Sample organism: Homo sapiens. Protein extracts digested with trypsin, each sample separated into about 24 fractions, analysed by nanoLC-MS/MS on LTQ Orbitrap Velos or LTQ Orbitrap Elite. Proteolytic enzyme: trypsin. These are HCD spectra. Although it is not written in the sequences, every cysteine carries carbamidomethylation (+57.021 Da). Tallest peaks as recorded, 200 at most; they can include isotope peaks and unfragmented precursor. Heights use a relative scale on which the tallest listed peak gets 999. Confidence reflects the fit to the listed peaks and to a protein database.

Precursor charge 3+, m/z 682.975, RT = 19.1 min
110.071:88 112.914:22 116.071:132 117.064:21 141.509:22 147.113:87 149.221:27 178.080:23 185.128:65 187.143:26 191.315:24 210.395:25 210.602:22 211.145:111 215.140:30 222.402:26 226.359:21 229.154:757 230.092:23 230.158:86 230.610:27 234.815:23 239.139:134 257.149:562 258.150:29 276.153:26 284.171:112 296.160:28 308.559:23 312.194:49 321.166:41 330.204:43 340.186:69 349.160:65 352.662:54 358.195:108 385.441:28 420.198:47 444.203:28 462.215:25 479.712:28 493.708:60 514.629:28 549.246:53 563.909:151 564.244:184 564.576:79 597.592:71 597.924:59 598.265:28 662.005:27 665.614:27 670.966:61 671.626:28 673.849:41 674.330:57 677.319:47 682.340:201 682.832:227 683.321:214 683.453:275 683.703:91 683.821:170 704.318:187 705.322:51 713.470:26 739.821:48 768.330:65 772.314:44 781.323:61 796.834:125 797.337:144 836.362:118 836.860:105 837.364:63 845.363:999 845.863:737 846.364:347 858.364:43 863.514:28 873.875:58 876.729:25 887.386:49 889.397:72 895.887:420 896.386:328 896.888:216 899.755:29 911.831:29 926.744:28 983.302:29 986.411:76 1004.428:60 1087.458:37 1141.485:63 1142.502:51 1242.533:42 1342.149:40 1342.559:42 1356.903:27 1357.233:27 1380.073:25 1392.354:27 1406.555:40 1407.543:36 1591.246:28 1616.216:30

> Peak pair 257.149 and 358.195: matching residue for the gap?
The residue matching the gap of 101.046 is threonine (T), residue mass 101.048.

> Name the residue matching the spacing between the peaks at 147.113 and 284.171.
The gap is 137.058, which matches histidine (H), residue mass 137.059.

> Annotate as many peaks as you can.
  845.363 y15++
  229.154 a2
  845.863 y15++ 13C
  257.149 b2
  895.887 y16++
  846.364 y15++ 13C2
  896.386 y16++ 13C
  896.888 y16++ 13C2
  704.318 y5
  564.244 y15+++ 13C
  563.909 y15+++
  797.337 y14++ 13C
  239.139 b2-H2O
  116.071 a1
  796.834 y14++
  836.362 y15-H2O++
  284.171 y2
  358.195 b3
  836.860 y15-H2O++ 13C
  110.071 H immonium
  147.113 y1
  230.158 a2 13C
  564.576 y15+++ 13C2
  986.411 y8-H2O
  889.397 y7
  597.592 y16+++
  340.186 b3-H2O
  349.160 internal PGGH
  768.330 y13++
  837.364 y15-H2O++ 13C2
  1141.485 y9
  493.708 y8-H2O++
  1004.428 y8
  597.924 y16+++ 13C
  352.662 y5++
  705.322 y5 13C
  312.194 internal LTP
  739.821 y12++
  420.198 internal PGGHA
  330.204 a3
  215.140 internal LT
  258.150 b2 13C
  444.203 y3
  187.143 internal LT-CO

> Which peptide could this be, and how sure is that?
(ac)-TLTPGGHAEHDGQPYCHK - 99%